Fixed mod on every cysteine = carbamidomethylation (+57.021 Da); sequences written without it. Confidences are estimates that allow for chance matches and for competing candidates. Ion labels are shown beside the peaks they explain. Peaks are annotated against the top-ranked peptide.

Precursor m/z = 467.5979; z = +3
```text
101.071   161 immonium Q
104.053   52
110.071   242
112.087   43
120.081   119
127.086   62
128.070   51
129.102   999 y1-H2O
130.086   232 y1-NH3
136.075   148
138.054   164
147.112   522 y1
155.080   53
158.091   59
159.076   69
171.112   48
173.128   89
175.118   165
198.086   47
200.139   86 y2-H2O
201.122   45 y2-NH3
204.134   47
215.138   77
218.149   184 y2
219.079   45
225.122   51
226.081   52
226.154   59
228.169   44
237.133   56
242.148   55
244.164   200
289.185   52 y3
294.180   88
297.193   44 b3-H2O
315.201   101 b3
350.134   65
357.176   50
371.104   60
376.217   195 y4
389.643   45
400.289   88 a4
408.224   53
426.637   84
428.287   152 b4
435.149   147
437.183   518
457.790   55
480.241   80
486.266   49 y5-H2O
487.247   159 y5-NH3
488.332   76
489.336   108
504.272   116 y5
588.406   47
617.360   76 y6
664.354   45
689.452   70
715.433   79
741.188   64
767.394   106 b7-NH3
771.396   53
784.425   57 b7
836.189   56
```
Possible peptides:
  KSVIQNNLQSAAK [0.99]
PTMs: none
Theoretical neutral mass: 1399.7783 Da
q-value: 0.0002
From protein: Radical SAM core domain-containing protein (NITMOv2_1729, A0A0K2GBA0)
Taxon: Nitrospira moscoviensis

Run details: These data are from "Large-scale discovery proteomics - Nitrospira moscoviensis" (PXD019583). The sample was sourced from Nitrospira moscoviensis. Experimental condition: run type: fraction series; strain: M-1; genome: NZ_CP011801.1; material: cells; medium: NOB mineral salts medium with nitrite; setting: membrane bioreactor, steady state; extract: soluble protein fraction, high pH reversed-phase fractionated; fraction: high pH fraction 3. Proteins were subjected to digestion with trypsin. The mass spectrometer was Q Exactive.